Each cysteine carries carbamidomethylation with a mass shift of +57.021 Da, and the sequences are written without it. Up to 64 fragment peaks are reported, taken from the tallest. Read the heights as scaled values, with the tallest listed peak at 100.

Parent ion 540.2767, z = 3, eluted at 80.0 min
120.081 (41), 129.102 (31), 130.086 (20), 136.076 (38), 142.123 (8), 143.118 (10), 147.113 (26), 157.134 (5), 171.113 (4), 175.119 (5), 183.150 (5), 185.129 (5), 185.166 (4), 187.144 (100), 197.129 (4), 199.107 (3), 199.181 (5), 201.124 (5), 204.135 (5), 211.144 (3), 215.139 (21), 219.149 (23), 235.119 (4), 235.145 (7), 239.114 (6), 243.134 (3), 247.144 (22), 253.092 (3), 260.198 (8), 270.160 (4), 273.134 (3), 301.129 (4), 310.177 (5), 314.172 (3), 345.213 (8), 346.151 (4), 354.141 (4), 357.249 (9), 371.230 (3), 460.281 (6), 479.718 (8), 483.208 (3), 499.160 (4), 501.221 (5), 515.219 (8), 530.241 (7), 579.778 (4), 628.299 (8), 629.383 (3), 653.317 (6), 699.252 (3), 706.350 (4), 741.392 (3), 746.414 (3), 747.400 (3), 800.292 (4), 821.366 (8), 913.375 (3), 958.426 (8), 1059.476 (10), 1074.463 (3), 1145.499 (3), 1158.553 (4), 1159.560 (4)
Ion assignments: 147.11 y1 +K; 260.20 y2 +L; 460.28 y4 +EA; 706.35 y6 +MD; 821.37 y7 +D; 958.43 y8 +H; 479.72 y8^2; 1059.48 y9 +T; 530.24 y9^2; 1158.55 y10 +V; 579.78 y10^2; 653.32 y11^2 +F; 215.14 b2 +TI; 1159.56 b10; 129.10 y1-H2O; 130.09 y1-NH3; 197.13 b2-H2O; 187.14 a2; 157.13 internal AL-CO; 185.13 internal AL; 201.12 internal VT; 219.15 internal VF-CO; 239.11 internal TH; 247.14 internal VF; 253.09 internal HD; 314.17 internal EAL; 354.14 internal THD; 499.16 internal HDMD; 120.08 imm F
Rank 1: TIVFVTHDMDEALK
Reliability: confident, 99%
Elemental formula: C72H115N17O23S
Theoretical neutral mass: 1617.8072 Da
Residues whose order the peaks leave open: T1-I2, M9-D10, E11-A12

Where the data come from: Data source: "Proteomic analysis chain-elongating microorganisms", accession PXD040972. The digesting enzyme was trypsin. Fragmentation: HCD; instrument: Q Exactive.